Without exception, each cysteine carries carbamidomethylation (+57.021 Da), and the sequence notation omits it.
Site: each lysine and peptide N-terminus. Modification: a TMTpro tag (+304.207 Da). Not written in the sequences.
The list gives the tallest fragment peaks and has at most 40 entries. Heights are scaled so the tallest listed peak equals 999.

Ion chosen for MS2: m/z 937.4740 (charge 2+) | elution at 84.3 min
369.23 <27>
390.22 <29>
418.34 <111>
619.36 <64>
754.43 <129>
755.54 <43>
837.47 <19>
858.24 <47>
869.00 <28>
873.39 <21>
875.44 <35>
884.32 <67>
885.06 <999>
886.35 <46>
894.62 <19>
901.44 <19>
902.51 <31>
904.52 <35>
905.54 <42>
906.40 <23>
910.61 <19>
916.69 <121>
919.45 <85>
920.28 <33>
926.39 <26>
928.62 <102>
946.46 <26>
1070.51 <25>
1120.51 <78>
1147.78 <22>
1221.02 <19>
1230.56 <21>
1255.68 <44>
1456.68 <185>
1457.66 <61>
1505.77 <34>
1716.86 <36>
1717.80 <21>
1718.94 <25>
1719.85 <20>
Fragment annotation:
m/z 369.23: y(3)
m/z 390.22: a(1)
m/z 418.34: b(1)
m/z 754.43: y(7)
m/z 755.54: y(7) isotope
m/z 926.39: y(9)
m/z 928.62: parent-18^2+
m/z 1070.51: y(11)
m/z 1120.51: b(8)
m/z 1230.56: y(12)
m/z 1456.68: y(14)
m/z 1457.66: y(14) isotope
m/z 1505.77: b(12)
Suggested sequence: LPECGSGDGSLQPPR
Certainty: secure
Calculated mass: 1872.9325 Da; Backbone bonds with an ion: 6 of 14; Source protein: DNA-directed RNA polymerase, mitochondrial (POLRMT, O00411); Location: 91-105; Protein's organism: Homo sapiens; Order taken from the database: P2-E3, G5-S6, G7-D8, G9-Q12, P13-R15

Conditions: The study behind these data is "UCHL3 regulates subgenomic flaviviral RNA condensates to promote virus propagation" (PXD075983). Taxon: Homo sapiens. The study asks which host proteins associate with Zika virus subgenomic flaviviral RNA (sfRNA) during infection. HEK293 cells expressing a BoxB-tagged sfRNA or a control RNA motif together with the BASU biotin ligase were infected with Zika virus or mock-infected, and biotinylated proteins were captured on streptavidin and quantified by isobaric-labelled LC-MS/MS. Sample conditions: strain: HEK293; material: streptavidin pulldown of cell lysate; extract: biotinylated proteins (BASU proximity labelling, streptavidin enrichment); mixed conditions: ZIKV sfRNA-BoxB or control RNA motif, Zika virus or mock infection. Enzymatic digestion was performed using trypsin. Instrument and fragmentation method: Q Exactive HF, CID. Fragments were measured at unit resolution, so match them within 0.5 m/z.